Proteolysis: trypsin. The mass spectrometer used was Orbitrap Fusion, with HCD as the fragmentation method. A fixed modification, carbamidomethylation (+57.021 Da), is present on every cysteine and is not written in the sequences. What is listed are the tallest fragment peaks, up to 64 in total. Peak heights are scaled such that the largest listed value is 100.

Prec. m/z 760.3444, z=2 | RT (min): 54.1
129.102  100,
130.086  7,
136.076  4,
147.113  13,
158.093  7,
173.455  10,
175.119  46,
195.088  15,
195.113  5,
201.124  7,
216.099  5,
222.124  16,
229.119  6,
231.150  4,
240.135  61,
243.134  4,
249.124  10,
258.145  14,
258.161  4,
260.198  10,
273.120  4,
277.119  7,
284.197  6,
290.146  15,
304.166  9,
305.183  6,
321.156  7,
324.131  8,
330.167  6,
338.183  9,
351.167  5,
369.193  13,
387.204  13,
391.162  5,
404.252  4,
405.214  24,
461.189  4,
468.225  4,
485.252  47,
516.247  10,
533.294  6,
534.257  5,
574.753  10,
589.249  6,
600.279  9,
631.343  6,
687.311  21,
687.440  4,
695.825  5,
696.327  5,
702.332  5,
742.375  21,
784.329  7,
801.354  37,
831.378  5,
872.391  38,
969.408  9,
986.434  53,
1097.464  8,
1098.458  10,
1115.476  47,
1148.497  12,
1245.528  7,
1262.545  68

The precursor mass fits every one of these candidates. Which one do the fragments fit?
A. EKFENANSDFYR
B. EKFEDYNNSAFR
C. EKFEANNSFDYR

(A)

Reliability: 99%
Assigned peaks: 136.08 -> immonium Y, 158.09 -> y1-NH3, 175.12 -> y1, 240.14 -> b2-H2O, 249.12 -> int FE-CO, 258.15 -> b2, 273.12 -> int ANS, 277.12 -> int FE, 321.16 -> y2-NH3, 338.18 -> y2, 351.17 -> b6-H2O 2+, 387.20 -> b3-H2O, 391.16 -> int FEN, 405.21 -> b3, 468.23 -> y3-NH3, 485.25 -> y3, 516.25 -> b4-H2O, 534.26 -> b4, 600.28 -> y4, 687.31 -> y5, 695.83 -> y11 2+, 696.33 -> y11 2+ isotope, 784.33 -> y6-NH3, 801.35 -> y6, 872.39 -> y7, 969.41 -> y8-NH3, 986.43 -> y8, 1097.46 -> y9-H2O, 1098.46 -> y9-NH3, 1115.48 -> y9, 1245.53 -> y10-NH3, 1262.55 -> y10
Likely interfering peptide: GHEHQLETTDILK, charge 2, m/z 760.89; its peaks: 147.11 -> y1, 195.09 -> b2, 260.20 -> y2, 324.13 -> b3, 461.19 -> b4, 589.25 -> b5, 702.33 -> b6, 831.38 -> b7, 1148.50 -> b10